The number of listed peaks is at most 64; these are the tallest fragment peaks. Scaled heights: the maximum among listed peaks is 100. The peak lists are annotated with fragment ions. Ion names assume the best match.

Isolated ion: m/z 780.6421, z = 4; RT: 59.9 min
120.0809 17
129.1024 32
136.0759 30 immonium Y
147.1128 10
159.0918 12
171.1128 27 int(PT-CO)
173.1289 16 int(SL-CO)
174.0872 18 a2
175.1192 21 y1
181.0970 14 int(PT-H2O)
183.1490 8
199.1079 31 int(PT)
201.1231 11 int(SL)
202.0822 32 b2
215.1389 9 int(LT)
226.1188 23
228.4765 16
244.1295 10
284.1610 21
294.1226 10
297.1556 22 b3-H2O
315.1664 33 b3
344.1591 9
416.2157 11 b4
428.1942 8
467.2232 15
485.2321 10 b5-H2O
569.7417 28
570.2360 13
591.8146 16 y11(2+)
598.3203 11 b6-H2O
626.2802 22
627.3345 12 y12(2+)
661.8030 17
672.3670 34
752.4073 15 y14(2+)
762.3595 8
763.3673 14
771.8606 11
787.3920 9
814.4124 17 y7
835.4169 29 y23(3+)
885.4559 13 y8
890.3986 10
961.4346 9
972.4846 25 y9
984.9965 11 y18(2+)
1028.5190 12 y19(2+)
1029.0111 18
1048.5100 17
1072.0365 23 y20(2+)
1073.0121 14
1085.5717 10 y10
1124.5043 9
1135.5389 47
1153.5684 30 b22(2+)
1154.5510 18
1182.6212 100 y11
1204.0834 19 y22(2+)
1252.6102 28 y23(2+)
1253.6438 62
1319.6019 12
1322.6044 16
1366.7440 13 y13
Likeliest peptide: NSLTSLPTYSSSYSQHLAPLSASTSHINR
How sure: near certain
Formula: C134H211N39O47; Calculated monoisotopic mass: 3118.5320 Da; Bonds covered: 17 of 28; Precursor neutral mass: 3118.539 Da; Residues whose order the peaks leave open: N1-S2, S5-L6, T8-Y9, S12-Q15, S23-N28

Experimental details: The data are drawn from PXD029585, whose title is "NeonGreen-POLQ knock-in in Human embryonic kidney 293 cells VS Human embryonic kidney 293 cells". Sample from Homo sapiens. Sample details: strain: HEK-293T; material: nuclear extract; extract: mNeonGreen-Trap immunoprecipitation. Protease: trypsin. Acquired on Orbitrap Exploris 480 with HCD.